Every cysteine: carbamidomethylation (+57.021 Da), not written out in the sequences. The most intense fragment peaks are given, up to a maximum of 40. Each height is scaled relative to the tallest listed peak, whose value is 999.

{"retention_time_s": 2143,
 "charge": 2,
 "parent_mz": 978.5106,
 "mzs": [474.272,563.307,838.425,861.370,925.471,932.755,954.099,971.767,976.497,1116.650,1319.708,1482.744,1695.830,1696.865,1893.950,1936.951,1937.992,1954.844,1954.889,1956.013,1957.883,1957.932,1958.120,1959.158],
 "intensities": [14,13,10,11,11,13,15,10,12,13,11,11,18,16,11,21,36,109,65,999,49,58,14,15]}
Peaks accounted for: y5 563.307, y9 976.497, y13 1482.744, b4 474.272, precursor 1956.013
Candidates, best first:
- LFNVYNKTENVASSELK: 90%
Mods: none | Monoisotopic mass: 1955.0000 Da | Mass error: +3.4 ppm | Matched intensity: 67% | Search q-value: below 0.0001 | Precursor neutral mass: 1955.007 Da | Order taken from the database: L1-V4, Y5-T8, E9-A12, S13-K17

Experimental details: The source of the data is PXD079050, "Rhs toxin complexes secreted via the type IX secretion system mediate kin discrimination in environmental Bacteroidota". Biological source: Chryseobacterium nematophagum. Sample details: material: culture supernatant (secreted proteins); time: overnight culture; extract: TCA precipitation. The proteins had been digested by trypsin. The measurements were made on timsTOF HT.